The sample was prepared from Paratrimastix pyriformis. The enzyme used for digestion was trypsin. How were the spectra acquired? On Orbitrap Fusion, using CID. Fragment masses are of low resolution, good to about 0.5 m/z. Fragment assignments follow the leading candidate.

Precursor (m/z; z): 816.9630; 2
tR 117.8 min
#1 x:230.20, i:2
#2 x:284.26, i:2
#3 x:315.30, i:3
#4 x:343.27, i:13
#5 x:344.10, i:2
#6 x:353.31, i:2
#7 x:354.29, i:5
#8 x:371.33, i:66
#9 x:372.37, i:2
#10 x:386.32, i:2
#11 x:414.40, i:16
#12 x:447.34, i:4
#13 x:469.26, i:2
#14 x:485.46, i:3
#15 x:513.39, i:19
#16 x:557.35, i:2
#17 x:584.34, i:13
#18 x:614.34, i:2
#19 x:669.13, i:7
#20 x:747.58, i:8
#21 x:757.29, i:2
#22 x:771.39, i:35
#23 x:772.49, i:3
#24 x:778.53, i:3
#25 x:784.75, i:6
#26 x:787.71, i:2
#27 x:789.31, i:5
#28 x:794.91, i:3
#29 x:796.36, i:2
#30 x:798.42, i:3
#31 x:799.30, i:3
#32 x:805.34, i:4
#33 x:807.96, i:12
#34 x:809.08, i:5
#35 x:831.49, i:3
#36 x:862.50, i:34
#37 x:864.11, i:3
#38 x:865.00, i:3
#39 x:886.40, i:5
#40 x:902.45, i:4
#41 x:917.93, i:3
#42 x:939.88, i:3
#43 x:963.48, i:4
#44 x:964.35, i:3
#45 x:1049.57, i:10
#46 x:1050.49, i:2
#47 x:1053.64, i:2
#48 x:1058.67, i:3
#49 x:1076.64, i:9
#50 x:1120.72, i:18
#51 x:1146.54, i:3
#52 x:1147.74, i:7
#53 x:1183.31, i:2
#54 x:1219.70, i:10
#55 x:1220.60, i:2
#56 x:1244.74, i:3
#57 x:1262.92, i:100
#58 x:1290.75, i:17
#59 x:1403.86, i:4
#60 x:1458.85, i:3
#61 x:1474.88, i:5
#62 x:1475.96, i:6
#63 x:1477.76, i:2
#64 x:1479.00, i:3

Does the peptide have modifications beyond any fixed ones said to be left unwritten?
Yes. Modification entry: a TMT 6/10/11-plex tag on the N-terminus.

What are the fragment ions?
y3 371.33, y5 557.35, y7 771.39, y8 886.40, y9 1049.57, y10 1120.72, y11 1219.70, y12 1290.75, b1 343.27, b2 414.40, b3 513.39, b4 584.34, b5 747.58, b6 862.50, b7 963.48, b8 1076.64, b9 1147.74, b10 1262.92, b12 1458.85, y3-H2O 353.31, y3-NH3 354.29, y4-NH3 469.26, b8-H2O 1058.67, b10-H2O 1244.74, a1 315.30, a2 386.32, a3 485.46, p-H2O(2+) 807.96, y3 iso1 372.37, y7 iso1 772.49, b7 iso1 964.35, y9 iso1 1050.49, y11 iso1 1220.60

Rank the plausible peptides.
(tmt)-LAVAYDTLADPVR (secure, 99%)

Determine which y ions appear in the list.
y3, y5, y7, y8, y9, y10, y11 and y12.

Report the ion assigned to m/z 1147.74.
What appears at m/z 1147.74 is b9, namely the first 9 residues (LAVAYDTLA), charge 1+.